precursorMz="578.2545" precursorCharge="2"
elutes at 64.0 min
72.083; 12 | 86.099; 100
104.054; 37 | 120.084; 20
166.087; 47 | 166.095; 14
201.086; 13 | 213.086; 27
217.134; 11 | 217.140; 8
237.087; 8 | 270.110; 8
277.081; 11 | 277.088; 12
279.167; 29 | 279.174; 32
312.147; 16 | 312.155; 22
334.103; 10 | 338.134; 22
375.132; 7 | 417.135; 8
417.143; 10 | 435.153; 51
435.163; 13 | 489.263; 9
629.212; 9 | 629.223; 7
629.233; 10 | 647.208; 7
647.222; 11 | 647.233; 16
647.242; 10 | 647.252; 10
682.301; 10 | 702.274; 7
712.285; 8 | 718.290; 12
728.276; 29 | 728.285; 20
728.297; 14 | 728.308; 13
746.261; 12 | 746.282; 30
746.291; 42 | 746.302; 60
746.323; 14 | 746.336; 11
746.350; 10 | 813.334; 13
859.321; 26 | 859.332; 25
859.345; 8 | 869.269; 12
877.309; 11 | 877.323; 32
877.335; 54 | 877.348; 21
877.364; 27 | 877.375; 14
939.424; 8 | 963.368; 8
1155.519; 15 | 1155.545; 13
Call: M[+15.9949]EGTPDVMLF [confident]
Modified residues: oxidation on M1; Formula: C50H78N10O17S2; Precursor error: -3.7 ppm; Bond coverage: 7 of 9; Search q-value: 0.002; Organism: Homo sapiens
Peak identities: 72.083 imm(V), 86.099 imm(L/I), 104.054 imm(M), 166.087 y1+, 213.086 b2-CH4SO+, 270.110 b3-CH4SO+, 277.088 b2+, 279.167 y2+, 312.155 internal-PDV, 334.103 b3+, 417.143 b4-H2O+, 435.153 b4+, 629.223 b6-H2O+, 647.233 b6+, 682.301 b7-CH4SO+, 728.297 b7-H2O+, 746.302 b7+, 813.334 b8-CH4SO+, 859.332 b8-H2O+, 877.348 b8+, 1155.519 parent+

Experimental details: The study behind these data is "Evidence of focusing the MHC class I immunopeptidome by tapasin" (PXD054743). Origin (species): Homo sapiens. Sample conditions: strain: LCL 721.220; material: B-lymphoblast cell line; genotype: HLA-B*44:05 W147A mutant with tapasin; extract: MHC class I immunoaffinity purified peptides, acid eluted; fraction: 3. Protease treatment was omitted before the peptides were measured. Data acquired on TripleTOF 5600.